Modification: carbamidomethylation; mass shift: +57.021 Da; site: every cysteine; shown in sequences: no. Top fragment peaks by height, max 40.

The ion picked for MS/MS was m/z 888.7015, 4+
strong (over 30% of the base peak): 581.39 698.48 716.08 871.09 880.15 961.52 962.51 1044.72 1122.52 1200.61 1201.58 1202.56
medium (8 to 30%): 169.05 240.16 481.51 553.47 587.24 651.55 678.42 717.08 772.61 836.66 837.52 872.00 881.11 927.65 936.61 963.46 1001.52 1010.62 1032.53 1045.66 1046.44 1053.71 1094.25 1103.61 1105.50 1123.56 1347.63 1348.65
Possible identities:
1. HDQDR[Label:13C(6)15N(4)]DGALSPVELQSLFSVFPAAPWGPELPR[Label:13C(6)15N(4)]	very high, 98%
Mods: a heavy SILAC label on R5 and a heavy SILAC label on R32
Calculated monoisotopic mass: 3550.7748 Da
Error: +0.6 ppm
Intensity explained: 69%
Protein: Mitochondrial Rho GTPase 2 (RHOT2, Q8IXI1)
Ion assignments: 678.42 y6 | 961.52 y8 +PW | 481.51 y8++ | 1032.53 y9 +A | 1103.61 y10 +A | 1200.61 y11 +P | 1347.63 y12 +F | 1105.50 b10 | 553.47 b10++ | 651.55 b12++ +PV | 716.08 b13++ +E | 772.61 b14++ +L | 836.66 b15++ +Q | 880.15 b16++ +S | 587.24 b16+++ | 936.61 b17++ +L | 1053.71 b19++ +FS | 871.09 b16-H2O++ | 927.65 b17-H2O++ | 1044.72 b19-H2O++ | 1094.25 b20-H2O++ | 962.51 y8 isotope | 1201.58 y11 isotope | 1348.65 y12 isotope

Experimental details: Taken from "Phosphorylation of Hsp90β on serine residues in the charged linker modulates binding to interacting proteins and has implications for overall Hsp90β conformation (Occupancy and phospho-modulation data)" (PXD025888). This one is from Homo sapiens. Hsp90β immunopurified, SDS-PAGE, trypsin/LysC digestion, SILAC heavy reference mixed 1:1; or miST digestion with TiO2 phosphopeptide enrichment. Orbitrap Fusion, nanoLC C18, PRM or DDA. Instrument: Orbitrap Fusion. Fragment m/z values are accurate only to about 0.5.